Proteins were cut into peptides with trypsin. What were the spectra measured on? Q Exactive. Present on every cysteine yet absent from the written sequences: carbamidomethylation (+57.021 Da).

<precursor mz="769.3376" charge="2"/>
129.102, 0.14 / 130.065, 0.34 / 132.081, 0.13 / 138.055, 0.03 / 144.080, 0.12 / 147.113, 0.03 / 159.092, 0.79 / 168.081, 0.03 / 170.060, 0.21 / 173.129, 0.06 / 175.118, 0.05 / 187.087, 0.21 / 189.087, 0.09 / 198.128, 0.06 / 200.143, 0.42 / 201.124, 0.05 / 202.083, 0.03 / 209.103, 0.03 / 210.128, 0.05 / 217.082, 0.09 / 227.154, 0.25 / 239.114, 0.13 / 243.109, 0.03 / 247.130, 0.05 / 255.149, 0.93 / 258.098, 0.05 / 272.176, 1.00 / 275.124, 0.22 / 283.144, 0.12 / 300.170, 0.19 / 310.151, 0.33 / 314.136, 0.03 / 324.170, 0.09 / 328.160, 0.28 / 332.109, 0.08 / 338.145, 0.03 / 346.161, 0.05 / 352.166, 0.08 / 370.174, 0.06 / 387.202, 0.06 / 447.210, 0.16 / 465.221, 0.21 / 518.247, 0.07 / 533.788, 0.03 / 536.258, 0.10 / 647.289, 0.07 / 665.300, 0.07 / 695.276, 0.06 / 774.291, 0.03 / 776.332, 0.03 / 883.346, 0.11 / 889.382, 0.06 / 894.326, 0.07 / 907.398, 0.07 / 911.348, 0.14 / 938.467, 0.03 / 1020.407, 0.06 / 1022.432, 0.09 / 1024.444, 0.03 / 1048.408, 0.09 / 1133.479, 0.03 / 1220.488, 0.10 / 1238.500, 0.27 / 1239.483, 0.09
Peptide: WLSEDNQEAHHTA
ID confidence: very high, 99%
Mods: none
Precursor mass error: +0.9 ppm
Order taken from the database: W1-L2, N6-Q7, H11-A13
Labelled peaks:
272.18  a(2)
159.09  imm(W)
310.15  y(3)-H2O
328.16  y(3)
1238.50  y(11)
275.12  internal-HH
465.22  y(4)
300.17  b(2)
447.21  y(4)-H2O
239.11  internal-HT
536.26  y(5)
1220.49  y(11)-H2O
189.09  internal-SE-CO
217.08  internal-SE
1022.43  y(9)
332.11  internal-SED
665.30  y(6)
907.40  y(8)
647.29  y(6)-H2O
518.25  y(5)-H2O
889.38  y(8)-H2O
387.20  b(3)
173.13  internal-LS-CO
247.13  internal-HH-CO
346.16  internal-AHH
201.12  internal-LS
776.33  y(7)-NH3
209.10  internal-AH
338.15  internal-EAH
243.11  internal-NQ